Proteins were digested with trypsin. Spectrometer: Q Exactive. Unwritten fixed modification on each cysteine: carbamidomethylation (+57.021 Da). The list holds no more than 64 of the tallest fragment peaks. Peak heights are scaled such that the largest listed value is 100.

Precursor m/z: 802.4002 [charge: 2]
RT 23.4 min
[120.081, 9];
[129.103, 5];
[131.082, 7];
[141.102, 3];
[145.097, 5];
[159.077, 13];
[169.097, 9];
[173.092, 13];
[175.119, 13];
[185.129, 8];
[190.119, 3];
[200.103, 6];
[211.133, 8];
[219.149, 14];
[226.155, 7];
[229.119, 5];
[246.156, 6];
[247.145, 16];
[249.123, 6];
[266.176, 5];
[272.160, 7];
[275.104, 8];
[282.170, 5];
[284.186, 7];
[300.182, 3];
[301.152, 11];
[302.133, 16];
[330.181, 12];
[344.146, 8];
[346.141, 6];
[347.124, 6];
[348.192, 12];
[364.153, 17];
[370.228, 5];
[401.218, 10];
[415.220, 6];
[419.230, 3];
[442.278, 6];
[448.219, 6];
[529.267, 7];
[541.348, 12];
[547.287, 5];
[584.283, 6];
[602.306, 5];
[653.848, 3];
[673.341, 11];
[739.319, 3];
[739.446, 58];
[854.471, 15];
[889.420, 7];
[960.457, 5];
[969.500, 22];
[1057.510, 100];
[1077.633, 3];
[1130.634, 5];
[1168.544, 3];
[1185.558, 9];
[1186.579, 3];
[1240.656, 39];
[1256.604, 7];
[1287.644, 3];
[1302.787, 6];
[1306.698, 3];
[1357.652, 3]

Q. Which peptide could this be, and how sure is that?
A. VFTAQPASEACPAVR, probability 99%

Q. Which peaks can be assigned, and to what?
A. 175.119 y1, 442.278 y4, 602.306 y5, 673.341 y6, 889.420 y8, 960.457 y9, 1057.510 y10, 1185.558 y11, 1256.604 y12, 1357.652 y13, 247.145 b2, 348.192 b3, 419.230 b4, 547.287 b5, 1168.544 y11-NH3, 584.283 y11-H2O++, 330.181 b3-H2O, 401.218 b4-H2O, 219.149 a2, 301.152 int TAQ, 448.219 int FTAQ, 120.081 immonium F